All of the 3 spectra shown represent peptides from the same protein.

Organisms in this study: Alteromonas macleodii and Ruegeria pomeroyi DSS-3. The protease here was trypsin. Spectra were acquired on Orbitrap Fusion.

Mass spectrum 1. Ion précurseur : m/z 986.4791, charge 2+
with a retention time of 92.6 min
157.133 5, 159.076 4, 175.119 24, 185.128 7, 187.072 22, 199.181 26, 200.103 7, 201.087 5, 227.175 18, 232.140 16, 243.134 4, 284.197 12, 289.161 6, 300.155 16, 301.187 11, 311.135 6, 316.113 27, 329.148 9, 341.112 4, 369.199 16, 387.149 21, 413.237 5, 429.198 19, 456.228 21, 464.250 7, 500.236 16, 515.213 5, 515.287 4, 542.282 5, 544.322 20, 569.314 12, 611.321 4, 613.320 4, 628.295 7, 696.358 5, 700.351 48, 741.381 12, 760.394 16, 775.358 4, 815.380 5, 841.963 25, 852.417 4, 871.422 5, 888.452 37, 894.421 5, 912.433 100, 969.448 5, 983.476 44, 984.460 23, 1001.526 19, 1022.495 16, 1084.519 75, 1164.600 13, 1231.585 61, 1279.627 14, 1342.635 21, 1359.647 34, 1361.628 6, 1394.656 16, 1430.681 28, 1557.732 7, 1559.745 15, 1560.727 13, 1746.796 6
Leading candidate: ILGEEAQFTAPDMLSHGR
Chance of being right: 0.99
Lower-ranked matches: none
Peak identities: 912.433 [y8+] | 1084.519 [y10+] | 1231.585 [y11+] | 700.351 [y6+] | 983.476 [y9+] | 888.452 [b8+] | 1359.647 [y12+] | 1430.681 [y13+] | 316.113 [GEE internal] | 199.181 [a2+] | 175.119 [y1+] | 187.072 [GE internal] | 456.228 [y4+] | 1342.635 [y12-NH3+] | 387.149 [GEEA internal] | 429.198 [LGEE internal] | 227.175 [b2+] | 232.140 [y2+] | 300.155 [LGE internal] | 369.199 [y3+] | 741.381 [b7+] | 284.197 [b3+] | 569.314 [y5+] | 329.148 [EAQ internal] | 200.103 [AQ internal] | 311.135 [EAQ-H2O internal] | 542.282 [b5+] | 201.087 [EA internal] | 815.380 [y7+] | 871.422 [b8-NH3+] | 894.421 [y8-H2O+] | 413.237 [b4+] | 159.076 [GE-CO internal] | 613.320 [b6+]

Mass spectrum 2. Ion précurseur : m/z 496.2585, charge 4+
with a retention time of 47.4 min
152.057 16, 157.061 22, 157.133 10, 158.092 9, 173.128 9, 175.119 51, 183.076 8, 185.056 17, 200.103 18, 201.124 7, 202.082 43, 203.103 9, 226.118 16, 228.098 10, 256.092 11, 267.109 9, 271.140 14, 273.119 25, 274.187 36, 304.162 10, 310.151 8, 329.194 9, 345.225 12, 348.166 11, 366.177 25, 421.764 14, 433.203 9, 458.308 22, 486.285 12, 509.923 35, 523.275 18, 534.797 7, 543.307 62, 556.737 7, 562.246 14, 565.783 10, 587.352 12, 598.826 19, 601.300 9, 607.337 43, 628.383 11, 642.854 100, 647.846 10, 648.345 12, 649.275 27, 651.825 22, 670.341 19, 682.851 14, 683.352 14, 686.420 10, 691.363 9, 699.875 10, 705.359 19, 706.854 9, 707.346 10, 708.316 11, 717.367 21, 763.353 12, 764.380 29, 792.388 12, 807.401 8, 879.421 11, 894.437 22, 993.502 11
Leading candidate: AAQALPQTAHVSHFGHGPR
Chance of being right: 0.98
Lower-ranked matches: none
Peak identities: 175.119 [y1+] | 509.923 [y14+++] | 764.380 [y14++] | 894.437 [y8+] | 651.825 [y12++] | 670.341 [y6+] | 523.275 [y5+] | 271.140 [b3+] | 993.502 [y9+] | 565.783 [y10++] | 707.346 [y13-NH3++] | 158.092 [y1-NH3+] | 601.300 [y11++] | 706.854 [y13-H2O++] | 329.194 [y3+] | 807.401 [y7+] | 310.151 [TAH internal]
Likely co-fragmented peptide: SNAQNERVEIAVR (3+), giving 202.082 [b2+] | 273.119 [b3+] | 274.187 [y2+] | 345.225 [y3+] | 458.308 [y4+] | 587.352 [y5+] | 686.420 [y6+]

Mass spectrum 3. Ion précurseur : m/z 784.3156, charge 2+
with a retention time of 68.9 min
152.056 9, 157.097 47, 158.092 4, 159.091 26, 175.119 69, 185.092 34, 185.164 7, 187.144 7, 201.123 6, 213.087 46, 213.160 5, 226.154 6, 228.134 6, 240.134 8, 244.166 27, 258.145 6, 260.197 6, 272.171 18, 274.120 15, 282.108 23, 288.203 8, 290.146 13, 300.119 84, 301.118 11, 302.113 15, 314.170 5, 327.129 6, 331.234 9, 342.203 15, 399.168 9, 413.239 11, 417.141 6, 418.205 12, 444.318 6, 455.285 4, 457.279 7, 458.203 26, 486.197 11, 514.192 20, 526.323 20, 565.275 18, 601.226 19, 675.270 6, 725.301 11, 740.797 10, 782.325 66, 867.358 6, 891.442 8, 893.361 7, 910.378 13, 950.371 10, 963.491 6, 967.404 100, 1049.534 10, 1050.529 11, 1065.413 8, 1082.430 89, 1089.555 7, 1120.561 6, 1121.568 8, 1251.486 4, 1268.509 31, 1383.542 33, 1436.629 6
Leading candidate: SPDWDGQGC(cam)FQDR
Chance of being right: 0.99
Lower-ranked matches: none
Peak identities: 967.404 [y8+] | 1082.430 [y9+] | 300.119 [b3+] | 175.119 [y1+] | 782.325 [y6+] | 157.097 [a2+] | 213.087 [PD internal] | 185.092 [b2+] | 1383.542 [y11+] | 1268.509 [y10+] | 458.203 [a4+] | 159.091 [immonium W] | 282.108 [b3-H2O+] | 514.192 [PDWD internal] | 601.226 [b5+] | 565.275 [y4+] | 302.113 [DW internal] | 274.120 [DW-CO internal] | 290.146 [y2+] | 910.378 [y7+] | 418.205 [y3+] | 725.301 [y5+] | 486.197 [b4+] | 950.371 [y8-NH3+] | 740.797 [y12++] | 399.168 [PDW internal] | 1065.413 [y9-NH3+] | 893.361 [y7-NH3+] | 417.141 [DWD internal] | 158.092 [y1-NH3+] | 1251.486 [y10-NH3+]

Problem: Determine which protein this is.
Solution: Hydrolase, alpha/beta fold family (SPO3157, Q5LNP6, Ruegeria pomeroyi).

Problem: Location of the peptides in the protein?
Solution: AAQALPQTAHVSHFGHGPR (3-21), ILGEEAQFTAPDMLSHGR (42-59), SPDWDGQGCFQDR (60-72).

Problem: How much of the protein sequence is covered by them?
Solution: 50 of 272 amino acid residues (18%).